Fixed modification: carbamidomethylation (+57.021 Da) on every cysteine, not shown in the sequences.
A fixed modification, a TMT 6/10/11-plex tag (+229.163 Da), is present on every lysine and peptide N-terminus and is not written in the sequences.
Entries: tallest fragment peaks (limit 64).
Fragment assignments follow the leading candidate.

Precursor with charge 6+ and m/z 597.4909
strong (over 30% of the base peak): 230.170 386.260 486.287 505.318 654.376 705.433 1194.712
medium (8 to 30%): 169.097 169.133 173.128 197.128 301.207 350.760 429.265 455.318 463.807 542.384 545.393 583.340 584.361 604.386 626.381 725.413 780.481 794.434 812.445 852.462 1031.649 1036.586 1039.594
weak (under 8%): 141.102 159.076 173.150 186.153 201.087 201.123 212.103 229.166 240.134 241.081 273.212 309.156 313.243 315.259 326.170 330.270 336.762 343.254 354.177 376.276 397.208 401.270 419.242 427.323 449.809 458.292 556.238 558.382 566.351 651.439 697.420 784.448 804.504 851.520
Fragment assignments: 505.318 = y(2) +KE | 604.386 = y(3) +V | 705.433 = y(4) +T | 804.504 = y(5) +V | 301.207 = b(1) +A | 429.265 = b(2) +Q | 486.287 = b(3) +G | 583.340 = b(4) +P | 654.376 = b(5) +A | 725.413 = b(6) +A | 812.445 = b(7) +S | 794.434 = b(7)-H2O | 273.212 = a(1) | 401.270 = a(2) | 458.292 = a(3) | 626.381 = a(5) | 697.420 = a(6) | 784.448 = a(7) | 240.134 = internal PAA | 326.170 = internal PVE | 354.177 = internal QGPA | 397.208 = internal PVEA | 556.238 = internal PAANSD | 558.382 = internal TVK | 566.351 = internal EPK-H2O | 584.361 = internal EPK | 651.439 = internal PKPV | 780.481 = internal PKPVE | 851.520 = internal PKPVEA | 230.170 = cleaved tag
Likeliest peptide: AQGPAASAEEPKPVEAPAANSDQTVTVKE (90%)
Error: -0.5 ppm; Share of listed intensity explained: 56%; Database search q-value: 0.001; Protein: Brain acid soluble protein 1 (BASP1, P80723); Position in protein: 199-227; Taxon: Homo sapiens; Order not shown by the fragments: A8-T24, K28-E29

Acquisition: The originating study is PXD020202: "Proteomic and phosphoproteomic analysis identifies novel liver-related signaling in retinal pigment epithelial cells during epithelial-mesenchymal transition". The sample comes from Homo sapiens. The study examines early signaling and protein abundance changes during epithelial-mesenchymal transition of human induced pluripotent stem cell-derived retinal pigment epithelium monolayers. EMT was induced by enzymatic dissociation or by co-treatment with TGF-beta and TNF-alpha, and the proteome and phosphoproteome were measured at 1 hour and 12 hours. Ten samples were multiplexed with TMT 10-plex. The sample: strain: hiPSC-derived retinal pigment epithelium (from IMR-90 fibroblast iPSCs); material: cells. Digestion enzyme: trypsin. The mass spectrometer was Q Exactive. Multiply charged fragments may be listed at their singly charged m/z, since the data were charge-deconvoluted.